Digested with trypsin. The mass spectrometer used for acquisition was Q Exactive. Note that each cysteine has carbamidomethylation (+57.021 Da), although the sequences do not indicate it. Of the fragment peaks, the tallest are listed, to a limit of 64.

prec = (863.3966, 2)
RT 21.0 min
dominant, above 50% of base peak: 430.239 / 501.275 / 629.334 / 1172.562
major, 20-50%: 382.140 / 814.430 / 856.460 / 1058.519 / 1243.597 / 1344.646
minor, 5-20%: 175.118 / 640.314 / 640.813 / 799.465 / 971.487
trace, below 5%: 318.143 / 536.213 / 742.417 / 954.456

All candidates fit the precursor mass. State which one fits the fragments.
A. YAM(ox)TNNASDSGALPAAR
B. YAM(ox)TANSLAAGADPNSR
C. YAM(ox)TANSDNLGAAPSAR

C (YAM(ox)TANSDNLGAAPSAR). Count the b and y ions that match: 5 for A, 7 for B and 12 for C.

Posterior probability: 99%
Peak labels: y1 175.118, b3-CH4SO 318.143, b3 382.140, y4 430.239, y5 501.275, b5-H2O 536.213, y7 629.334, y8 742.417, y9 856.460, y10-NH3 954.456, y10 971.487, y11 1058.519, y12 1172.562, y13 1243.597, y14 1344.646